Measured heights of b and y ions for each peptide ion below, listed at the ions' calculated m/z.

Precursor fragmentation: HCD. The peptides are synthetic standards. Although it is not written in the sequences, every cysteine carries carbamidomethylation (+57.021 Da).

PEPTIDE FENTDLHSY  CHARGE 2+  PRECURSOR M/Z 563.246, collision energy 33
182.081   24 y1; 277.118   92 b2; 391.161   10 b3; 406.172   100 y3; 429.193   3 b7²⁺;
492.209   4 b4; 519.256   42 y4; 607.236   4 b5; 634.283   32 y5; 735.331   32 y6;
849.374   97 y7; 978.416   37 y8

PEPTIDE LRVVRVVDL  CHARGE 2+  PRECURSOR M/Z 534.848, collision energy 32
132.102   4 y1; 247.129   5 y2; 270.192   3 b2; 312.719   4 b5²⁺; 362.253   1 b6²⁺;
411.787   5 b7²⁺; 468.329   1 b4; 469.301   50 b8²⁺; 478.306   100 y8²⁺; 700.435   2 y6;
723.499   1 b6; 799.504   8 y7

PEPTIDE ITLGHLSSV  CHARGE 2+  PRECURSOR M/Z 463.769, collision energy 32
118.086   32 y1; 205.118   30 y2; 215.139   66 b2; 292.150   4 y3; 405.234   6 y4;
407.227   3 y8²⁺; 522.303   70 b5; 542.293   30 y5; 599.315   51 y6; 635.388   11 b6;
712.399   83 y7; 722.420   7 b7; 809.452   7 b8; 813.446   100 y8

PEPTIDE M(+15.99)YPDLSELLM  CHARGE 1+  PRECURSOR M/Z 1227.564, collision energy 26
311.106   11 b2; 523.186   12 b4; 636.270   40 b5; 723.302   23 b6; 852.344   33 b7;
917.465   80 y8; 965.428   100 b8; 1078.513   91 b9

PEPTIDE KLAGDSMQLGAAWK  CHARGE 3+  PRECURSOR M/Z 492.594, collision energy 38
147.113   33 y1; 159.094   82 immonium W; 242.186   6 b2; 313.223   7 b3; 333.192   66 y2;
370.245   6 b4; 404.229   34 y3; 475.266   16 y4; 485.272   19 b5; 496.255   1 y9²⁺;
501.258   1 b10²⁺; 532.288   100 y5; 572.304   65 b6; 645.372   44 y6; 703.344   31 b7;
773.430   8 y7; 831.403   22 b8